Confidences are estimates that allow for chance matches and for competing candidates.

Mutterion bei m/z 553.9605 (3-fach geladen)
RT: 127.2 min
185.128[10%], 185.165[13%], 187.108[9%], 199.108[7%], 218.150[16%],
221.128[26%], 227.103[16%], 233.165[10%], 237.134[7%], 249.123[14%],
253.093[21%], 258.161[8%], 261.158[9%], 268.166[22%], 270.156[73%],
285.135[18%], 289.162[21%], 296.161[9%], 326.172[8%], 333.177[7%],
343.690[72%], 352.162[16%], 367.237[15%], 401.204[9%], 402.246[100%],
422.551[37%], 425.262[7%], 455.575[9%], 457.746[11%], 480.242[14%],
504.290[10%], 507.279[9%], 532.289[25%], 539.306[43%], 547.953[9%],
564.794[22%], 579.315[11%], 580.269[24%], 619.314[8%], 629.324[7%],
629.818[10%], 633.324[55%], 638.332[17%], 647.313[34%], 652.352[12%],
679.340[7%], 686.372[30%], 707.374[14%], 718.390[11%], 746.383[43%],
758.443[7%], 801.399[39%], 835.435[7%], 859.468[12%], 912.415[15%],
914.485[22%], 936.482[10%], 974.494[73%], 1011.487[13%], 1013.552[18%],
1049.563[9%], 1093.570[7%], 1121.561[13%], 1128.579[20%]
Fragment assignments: 289.162: y2 +NR; 402.246: y3 +L; 539.306: y4 +H; 270.156: y4^2; 686.372: y5 +F; 343.690: y5^2; 801.399: y6 +D; 401.204: y6^2; 914.485: y7 +L; 457.746: y7^2; 1013.552: y8 +V; 507.279: y8^2; 1128.579: y9 +D; 564.794: y9^2; 633.324: y10^2 +H; 455.575: y11^3 +V; 296.161: b3 +(pyro)-QAL; 532.289: b5 +VH; 647.313: b6 +D; 746.383: b7 +V; 859.468: b8 +L; 974.494: b9 +D; 1121.561: b10 +F; 629.818: b11^2 +H; 268.166: a3; 504.290: a5; 718.390: a7; 1093.570: a10; 547.953: p-H2O^3; 185.128: AL internal; 237.134: VH internal; 253.093: HD internal; 285.135: FH internal; 352.162: VHD internal
Candidate sequences:
1. (pyro)-QALVHDVLDFHLNR | 99%
Mods: cyclisation to pyroglutamate on the N-terminus
Formula: C75H114N22O21
Calculated mass: 1658.8529 Da
Backbone bonds with an ion: 10 of 13
Source protein: Sec1 family domain-containing protein 1 (SCFD1, Q8WVM8)
Order not shown by the fragments: Q1-L3, N13-R14

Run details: The biological material was derived from Homo sapiens. Recorded for this sample: run type: fraction series; material: cell lysate tryptic digest; method: 2D SCX-RP UHPLC-MS/MS, long gradients; fraction: SCX 50 mM salt step. The method of fragmentation was HCD.